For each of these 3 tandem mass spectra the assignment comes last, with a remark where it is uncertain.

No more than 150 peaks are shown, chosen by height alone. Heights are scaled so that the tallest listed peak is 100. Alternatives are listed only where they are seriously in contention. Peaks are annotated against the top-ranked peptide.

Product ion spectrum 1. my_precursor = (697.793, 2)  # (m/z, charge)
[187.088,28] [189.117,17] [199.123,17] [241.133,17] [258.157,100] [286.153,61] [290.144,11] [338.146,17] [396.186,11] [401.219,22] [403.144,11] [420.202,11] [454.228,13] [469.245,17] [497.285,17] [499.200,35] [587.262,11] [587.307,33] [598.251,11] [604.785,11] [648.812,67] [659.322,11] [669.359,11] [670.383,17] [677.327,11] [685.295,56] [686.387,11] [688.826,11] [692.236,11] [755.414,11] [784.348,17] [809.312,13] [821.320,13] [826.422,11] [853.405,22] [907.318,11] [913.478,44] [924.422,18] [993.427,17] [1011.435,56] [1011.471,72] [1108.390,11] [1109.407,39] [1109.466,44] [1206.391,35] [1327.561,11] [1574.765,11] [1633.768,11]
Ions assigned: y4 499.200, y5 +V 598.251, y6 +S 685.295, y7 +V 784.348, y10 +S(ph)AS 1109.407, b2 +WV 286.153, y4-H3PO4 401.219, y6-H3PO4 587.307, y7-H3PO4 686.387, y9-H2O 924.422, y10-H3PO4 1011.435, a2 258.157, p-H3PO4(2+) 648.812
Best candidate: WVS(ph)ASVSVGS(ph)QK (confidence 45%); else WVSAS(ph)VSVGS(ph)QK (confidence 40%)
Too few site-determining ions to place the modification firmly.

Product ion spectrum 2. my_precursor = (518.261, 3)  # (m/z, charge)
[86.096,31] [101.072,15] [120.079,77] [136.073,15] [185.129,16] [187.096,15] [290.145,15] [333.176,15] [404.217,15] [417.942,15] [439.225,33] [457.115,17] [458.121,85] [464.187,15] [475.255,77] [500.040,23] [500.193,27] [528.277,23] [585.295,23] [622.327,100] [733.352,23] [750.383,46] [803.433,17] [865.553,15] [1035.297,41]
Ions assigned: y3 +EGK 333.176, y4 +A 404.217, y5 +A 475.255, y6 +F 622.327, y7 +Q 750.383, b5 585.295, y7-NH3 733.352, b4-NH3 439.225, a1 101.072, immonium L/I 86.096, immonium F 120.079
Best candidate: QDLVEAFQFAAEGK (confidence 90%)
Matched intensity: 57%
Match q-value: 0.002
Residues the ladder does not order: Q1-E5, A6-F7, E12-K14

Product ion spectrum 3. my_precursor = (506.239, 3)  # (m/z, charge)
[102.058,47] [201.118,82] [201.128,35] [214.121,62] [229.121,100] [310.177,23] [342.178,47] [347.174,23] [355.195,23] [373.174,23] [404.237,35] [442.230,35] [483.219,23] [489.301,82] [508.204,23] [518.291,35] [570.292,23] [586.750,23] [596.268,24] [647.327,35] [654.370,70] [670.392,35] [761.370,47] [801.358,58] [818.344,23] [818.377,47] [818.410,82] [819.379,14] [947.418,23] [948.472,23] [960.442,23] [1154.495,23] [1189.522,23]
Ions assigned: y3 +WAK 404.237, y5 +EN 647.327, y6 +N 761.370, y7 +G 818.377, y8 +E 947.418, y10 +NQ 1189.522, b2 +DL 229.121, b4 +VN 442.230, b5 +Q 570.292, y7-NH3 801.358, y10-NH3(2+) 586.750, b3-H2O 310.177, a2 201.128, internal-VNQ 342.178, y7 isotope 819.379
Best candidate: DLVNQEGNENWAK (confidence 99%)
Matched intensity: 44%
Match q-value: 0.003
Residues the ladder does not order: D1-L2, E9-N10, W11-K13

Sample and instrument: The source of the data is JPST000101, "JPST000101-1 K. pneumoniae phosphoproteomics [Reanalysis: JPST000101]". Species sampled: Klebsiella pneumoniae. Phosphoproteomics of bacteria using a phosphopeptide enrichment protocol designed to identify over 1000 phosphopeptides from a single bacterial sample, used to define serine/threonine phosphorylation motifs. Proteins were proteolysed with trypsin. MS used: TripleTOF 5600.